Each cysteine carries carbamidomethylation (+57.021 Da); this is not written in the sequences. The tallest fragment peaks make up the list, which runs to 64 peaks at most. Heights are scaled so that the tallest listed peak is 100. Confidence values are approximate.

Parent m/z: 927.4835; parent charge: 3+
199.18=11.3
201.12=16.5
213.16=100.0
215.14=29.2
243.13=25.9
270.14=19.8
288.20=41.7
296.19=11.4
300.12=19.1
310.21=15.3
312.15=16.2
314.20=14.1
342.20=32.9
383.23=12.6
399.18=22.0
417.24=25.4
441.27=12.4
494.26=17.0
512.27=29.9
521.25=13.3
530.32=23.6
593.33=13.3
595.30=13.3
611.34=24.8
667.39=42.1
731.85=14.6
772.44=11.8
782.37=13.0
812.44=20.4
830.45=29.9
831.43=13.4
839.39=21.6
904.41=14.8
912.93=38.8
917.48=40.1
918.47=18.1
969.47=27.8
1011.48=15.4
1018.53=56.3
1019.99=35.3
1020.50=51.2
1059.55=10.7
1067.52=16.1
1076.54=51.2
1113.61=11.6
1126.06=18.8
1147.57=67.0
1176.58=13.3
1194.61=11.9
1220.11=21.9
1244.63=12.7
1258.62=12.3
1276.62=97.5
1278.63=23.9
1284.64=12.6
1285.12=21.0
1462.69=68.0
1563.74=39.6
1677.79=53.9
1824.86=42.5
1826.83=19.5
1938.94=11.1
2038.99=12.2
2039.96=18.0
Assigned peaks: y2 +LR = 288.20 | y3 +E = 417.24 | y4 +L = 530.32 | y5 +H = 667.39 | y6 +Y = 830.45 | y7 +S = 917.48 | y8 +T = 1018.53 | y9 +E = 1147.57 | y10 +E = 1276.62 | y11 +W = 1462.69 | y11(2+) = 731.85 | y12 +T = 1563.74 | y12(2+) = 782.37 | y13 +N = 1677.79 | y13(2+) = 839.39 | y14 +F = 1824.86 | y14(2+) = 912.93 | y15(2+) +L = 969.47 | y16 +T = 2038.99 | y16(2+) = 1019.99 | y17(2+) +L = 1076.54 | y19(2+) +TV = 1176.58 | y20(2+) +S = 1220.11 | y21(2+) +E = 1284.64 | b2 +VL = 213.16 | b3 +E = 342.20 | b19(2+) = 1126.06 | y6-H2O = 812.44 | y10-H2O = 1258.62 | y14-NH3(2+) = 904.41 | y16-NH3(2+) = 1011.48 | y17-H2O(2+) = 1067.52 | b5-H2O = 512.27 | b6-H2O = 611.34 | a3 = 314.20 | int TV = 201.12 | int LT = 215.14 | int LE = 243.13 | y16(2+)+i = 1020.50
What it could be: {"VLESTVLTLFNTWEETSYHLELR": "90%"}
Modified residues: none
Calculated mass: 2779.4069 Da
Explained intensity: 78%
Source protein: Phosphoribosylformylglycinamidine synthase (A0A7M7QV66)
Protein positions: 1001-1023
Protein's organism: Nasonia vitripennis
Precursor neutral mass: 2779.429 Da

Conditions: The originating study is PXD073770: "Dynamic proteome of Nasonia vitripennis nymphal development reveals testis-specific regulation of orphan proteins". The specimen is from Nasonia vitripennis. Proteolysis: trypsin. Spectrometer: Q Exactive HF.